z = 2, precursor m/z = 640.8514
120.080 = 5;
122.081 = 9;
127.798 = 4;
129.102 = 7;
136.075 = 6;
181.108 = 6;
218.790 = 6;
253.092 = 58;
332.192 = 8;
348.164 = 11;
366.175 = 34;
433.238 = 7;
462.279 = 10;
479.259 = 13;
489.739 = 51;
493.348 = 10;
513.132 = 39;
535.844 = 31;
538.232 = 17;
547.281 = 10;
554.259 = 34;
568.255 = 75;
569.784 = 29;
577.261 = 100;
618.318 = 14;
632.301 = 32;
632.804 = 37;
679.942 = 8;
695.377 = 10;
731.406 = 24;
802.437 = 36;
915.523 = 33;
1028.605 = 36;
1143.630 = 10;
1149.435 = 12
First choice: HDILALANTGAGK [0.99]
Formula: C55H93N17O18 | Error: -0.2 ppm | Explained intensity: 36% | Bond coverage: 9 of 12 | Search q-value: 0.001 | Source protein: ATP-dependent RNA helicase (SS50377_13791, V6LR82) | Location: 160-172 | Taxon: Spironucleus salmonicida | Observed mass: 1279.688 Da | Stretches of unproven order: G10-K13
Explained peaks: 332.192 -> y4, 433.238 -> y5, 547.281 -> y6, 618.318 -> y7, 731.406 -> y8, 802.437 -> y9, 915.523 -> y10, 1028.605 -> y11, 1143.630 -> y12, 253.092 -> b2, 366.175 -> b3, 479.259 -> b4, 129.102 -> y1-H2O, 348.164 -> b3-H2O

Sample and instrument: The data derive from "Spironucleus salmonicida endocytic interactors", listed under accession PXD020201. Source species: Spironucleus salmonicida. Conditions of this sample: extract: native anti-HA co-immunoprecipitation eluate. Enzyme used for proteolysis: trypsin. Spectra from Orbitrap Fusion Lumos.